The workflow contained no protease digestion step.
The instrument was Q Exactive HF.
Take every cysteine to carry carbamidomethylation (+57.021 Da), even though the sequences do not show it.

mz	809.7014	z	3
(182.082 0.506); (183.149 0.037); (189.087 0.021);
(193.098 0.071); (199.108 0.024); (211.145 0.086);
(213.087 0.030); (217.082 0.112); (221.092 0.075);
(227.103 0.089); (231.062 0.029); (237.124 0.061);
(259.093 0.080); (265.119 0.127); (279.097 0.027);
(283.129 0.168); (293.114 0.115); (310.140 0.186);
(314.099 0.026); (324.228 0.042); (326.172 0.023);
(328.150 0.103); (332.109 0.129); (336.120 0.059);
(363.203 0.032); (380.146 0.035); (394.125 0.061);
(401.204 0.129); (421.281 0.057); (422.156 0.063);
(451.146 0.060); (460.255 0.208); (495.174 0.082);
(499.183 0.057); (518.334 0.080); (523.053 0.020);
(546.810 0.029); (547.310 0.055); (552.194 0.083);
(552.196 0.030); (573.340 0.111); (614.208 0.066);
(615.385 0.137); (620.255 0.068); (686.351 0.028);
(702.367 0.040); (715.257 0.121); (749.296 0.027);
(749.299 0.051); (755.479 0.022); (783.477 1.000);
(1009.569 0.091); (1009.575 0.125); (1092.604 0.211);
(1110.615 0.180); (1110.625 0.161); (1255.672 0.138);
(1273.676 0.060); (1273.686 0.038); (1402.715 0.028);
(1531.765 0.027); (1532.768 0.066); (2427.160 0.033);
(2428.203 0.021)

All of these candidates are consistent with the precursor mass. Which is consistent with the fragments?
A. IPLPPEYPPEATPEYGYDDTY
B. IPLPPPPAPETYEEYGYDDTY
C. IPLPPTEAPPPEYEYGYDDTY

The peptide is IPLPPPPAPETYEEYGYDDTY (B). Matched b and y ions per candidate: 8 for A, 13 for B and 9 for C.

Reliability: high
Fragment assignments: b8 783.477 | y1 182.082 | b11-H2O 1092.604 | int PPPPA 460.255 | int PET-H2O 310.140 | b11 1110.615 | y2 283.129 | b12-H2O 1255.672 | b6 615.385 | int DDT 332.109 | y2-H2O 265.119 | y6-H2O 715.257 | int YE 293.114 | int DT 217.082 | int PET 328.150 | b10 1009.569 | int PE 227.103 | b2 211.145 | y4-H2O 495.174 | b5 518.334 | int EE 259.093 | int YG 221.092 | int YG-CO 193.098 | int PETYE 620.255 | int YEE 422.156 | int YDD 394.125 | int GYDD 451.146 | int GYD 336.120 | b4 421.281 | int YGYD 499.183 | int PETYEE 749.299 | b3 324.228 | b12 1273.686 | a2 183.149 | y3-H2O 380.146 | int PPPA 363.203 | int DD 231.062 | b13 1402.715 | b14 1531.765 | int YD 279.097 | int DDT-H2O 314.099 | int PE-CO 199.108 | a8 755.479 | int DT-CO 189.087